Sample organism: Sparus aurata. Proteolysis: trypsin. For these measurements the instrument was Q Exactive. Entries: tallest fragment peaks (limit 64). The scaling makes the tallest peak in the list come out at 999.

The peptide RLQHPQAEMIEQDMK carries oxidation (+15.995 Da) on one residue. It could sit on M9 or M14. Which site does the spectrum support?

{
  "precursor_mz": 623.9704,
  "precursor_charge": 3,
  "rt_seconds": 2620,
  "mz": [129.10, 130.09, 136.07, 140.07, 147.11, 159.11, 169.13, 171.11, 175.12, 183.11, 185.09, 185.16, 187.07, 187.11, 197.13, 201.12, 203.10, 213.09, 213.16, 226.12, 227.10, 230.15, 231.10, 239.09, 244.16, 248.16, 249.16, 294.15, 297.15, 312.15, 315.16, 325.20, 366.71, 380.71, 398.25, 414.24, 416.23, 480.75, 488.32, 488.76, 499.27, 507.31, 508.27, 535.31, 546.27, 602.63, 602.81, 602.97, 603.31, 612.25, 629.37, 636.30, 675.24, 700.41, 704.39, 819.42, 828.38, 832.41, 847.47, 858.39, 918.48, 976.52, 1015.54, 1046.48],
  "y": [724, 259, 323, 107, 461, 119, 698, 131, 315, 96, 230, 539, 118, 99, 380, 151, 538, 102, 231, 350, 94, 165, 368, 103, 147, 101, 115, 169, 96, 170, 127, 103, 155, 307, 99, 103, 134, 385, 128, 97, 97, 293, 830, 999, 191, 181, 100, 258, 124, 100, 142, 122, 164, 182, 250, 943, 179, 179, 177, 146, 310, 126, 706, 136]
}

So it is M14: RLQHPQAEMIEQDM(+15.99)K. Localization to M14 is in line with y(2) at 294.15, b(9)^2 at 546.27 and b(10)^2 at 602.81; localization to M9 is not.

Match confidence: near certain, 99%
Fragment assignments: {"y(1)-H2O": 129.10, "y(1)-NH3": 130.09, "y(1)": 147.11, "y(2)-CH4SO": 230.15, "y(2)": 294.15, "b(6)^2": 380.71, "b(3)": 398.25, "b(7)^2": 416.23, "b(8)^2": 480.75, "a(4)": 507.31, "b(4)": 535.31, "b(9)^2": 546.27, "precursor-CH4SO^3": 602.63, "b(10)^2": 602.81, "precursor-CH4SO^3 iso1": 602.97, "y(9)-CH4SO": 1046.48}